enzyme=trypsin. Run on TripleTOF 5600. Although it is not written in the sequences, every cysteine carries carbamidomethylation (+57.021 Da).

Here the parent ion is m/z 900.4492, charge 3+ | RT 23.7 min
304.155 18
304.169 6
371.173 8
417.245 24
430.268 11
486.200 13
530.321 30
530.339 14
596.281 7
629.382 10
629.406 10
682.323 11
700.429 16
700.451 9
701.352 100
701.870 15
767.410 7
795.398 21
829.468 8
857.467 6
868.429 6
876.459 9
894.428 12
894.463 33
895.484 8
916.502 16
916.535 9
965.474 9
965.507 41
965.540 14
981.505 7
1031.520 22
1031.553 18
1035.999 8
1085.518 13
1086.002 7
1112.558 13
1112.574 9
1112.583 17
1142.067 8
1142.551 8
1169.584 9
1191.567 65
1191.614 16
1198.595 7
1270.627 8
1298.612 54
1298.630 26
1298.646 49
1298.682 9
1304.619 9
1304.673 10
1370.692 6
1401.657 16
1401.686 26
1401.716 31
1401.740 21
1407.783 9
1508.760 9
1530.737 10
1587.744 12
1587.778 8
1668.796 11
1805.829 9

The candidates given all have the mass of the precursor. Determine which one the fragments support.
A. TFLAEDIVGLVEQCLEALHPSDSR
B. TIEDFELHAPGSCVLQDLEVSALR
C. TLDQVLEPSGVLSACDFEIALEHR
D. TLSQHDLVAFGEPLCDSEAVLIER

TLSQHDLVAFGEPLCDSEAVLIER, candidate D. Matched b and y ions by option: 1 for A, 1 for B, 0 for C and 29 for D.

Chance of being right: 99%
Interpreted peaks:
- y2, 304.155
- y3, 417.245
- y4, 530.321
- y5, 629.406
- y6, 700.429
- y7, 829.468
- y8, 916.502
- y9, 1031.553
- y10, 1191.567
- y10^2, 596.281
- y11, 1304.673
- y12, 1401.716
- y12^2, 701.352
- y13, 1530.737
- y14, 1587.778
- y16, 1805.829
- b6, 682.323
- b7, 795.398
- b8, 894.463
- b9, 965.507
- b10, 1112.574
- b11, 1169.584
- b12, 1298.630
- b14, 1508.760
- b15, 1668.796
- b19^2, 1035.999
- b20^2, 1085.518
- b21^2, 1142.067
- b22^2, 1198.595
- y16-18^2, 894.428
- b8-18, 876.459
- a7, 767.410
- a12, 1270.627
- int. PLC, 371.173
- int. PLCD, 486.200
- b20^2 isotope, 1086.002
- b21^2 isotope, 1142.551